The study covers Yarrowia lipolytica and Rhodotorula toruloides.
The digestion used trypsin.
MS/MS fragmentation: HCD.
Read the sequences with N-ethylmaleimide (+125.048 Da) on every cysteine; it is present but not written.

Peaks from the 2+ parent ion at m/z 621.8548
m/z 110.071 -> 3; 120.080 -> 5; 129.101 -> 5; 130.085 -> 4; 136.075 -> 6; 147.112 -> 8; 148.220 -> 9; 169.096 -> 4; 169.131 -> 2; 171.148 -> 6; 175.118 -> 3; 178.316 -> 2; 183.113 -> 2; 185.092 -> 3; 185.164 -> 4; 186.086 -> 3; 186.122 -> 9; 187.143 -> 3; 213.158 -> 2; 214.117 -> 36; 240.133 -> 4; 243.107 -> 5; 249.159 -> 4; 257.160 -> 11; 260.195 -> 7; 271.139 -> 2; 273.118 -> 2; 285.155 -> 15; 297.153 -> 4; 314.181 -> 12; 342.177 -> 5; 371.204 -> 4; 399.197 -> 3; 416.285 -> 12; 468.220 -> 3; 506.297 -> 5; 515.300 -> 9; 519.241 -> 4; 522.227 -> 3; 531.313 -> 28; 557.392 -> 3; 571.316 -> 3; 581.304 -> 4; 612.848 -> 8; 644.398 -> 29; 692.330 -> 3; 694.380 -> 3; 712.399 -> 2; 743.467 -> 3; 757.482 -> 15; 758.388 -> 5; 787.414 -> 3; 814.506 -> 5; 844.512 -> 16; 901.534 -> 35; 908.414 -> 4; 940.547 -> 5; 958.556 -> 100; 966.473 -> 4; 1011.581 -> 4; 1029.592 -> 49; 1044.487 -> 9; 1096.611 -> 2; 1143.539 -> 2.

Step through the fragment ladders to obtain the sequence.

Precursor (2+) at m/z 621.8548: neutral mass 1241.695 Da.

y ions, from the C-terminus, starting at water plus a proton (19.018):
y1 147.112: +128.094 = K
y2 260.195: +113.083 = L/I
y 416.285: +156.090 = perhaps R, or G + V (order unknown)
y 531.313: +115.028 = a mass that would fit D
y 644.398: +113.085 = L/I
y 757.482: +113.084 = L/I
y 844.512: +87.030 = S
y 901.534: +57.022 = G
y 958.556: +57.022 = G
y 1029.592: +71.036 = A
Interval from the last y ion to the full peptide (MH+): 213.11 = perhaps G + R, or N + V (order unknown)

We read the b series from the N-terminus, starting from a proton (1.007):
b 214.117: +213.110 = perhaps G + R, or N + V (order unknown)
b 285.155: +71.038 = A
b 342.177: +57.022 = G
b 399.197: +57.020 = G
b 712.399: +313.202 = an unread stretch

Result: [213.110 Da]AGGSLL[115.028 Da][156.090 Da]LK, incomplete where a mass is shown. Read L as L or I.

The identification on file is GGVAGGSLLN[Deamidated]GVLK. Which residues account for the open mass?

- GGV: calculated 213.111, observed 213.110
- N[Deamidated]: calculated 115.027, observed 115.028
- GV: calculated 156.090, observed 156.090
The peptide's calculated mass is 1241.698 Da.

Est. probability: 99%
Assigned peaks: 129.101 is y1-H2O; 130.085 is y1-NH3; 147.112 is y1; 185.164 is internal VL-CO; 186.086 is internal AGG; 186.122 is a3; 213.158 is internal VL; 214.117 is b3; 257.160 is a4; 260.195 is y2; 273.118 is internal AGGS; 285.155 is b4; 314.181 is a5; 342.177 is b5; 371.204 is a6; 399.197 is b6; 416.285 is y4; 468.220 is b7-H2O; 506.297 is y11-H2O++; 515.300 is y11++; 531.313 is y5; 581.304 is b8-H2O; 612.848 is prec-H2O++; 644.398 is y6; 694.380 is b9-H2O; 712.399 is b9; 757.482 is y7; 844.512 is y8; 901.534 is y9; 940.547 is y10-H2O; 958.556 is y10; 1011.581 is y11-H2O; 1029.592 is y11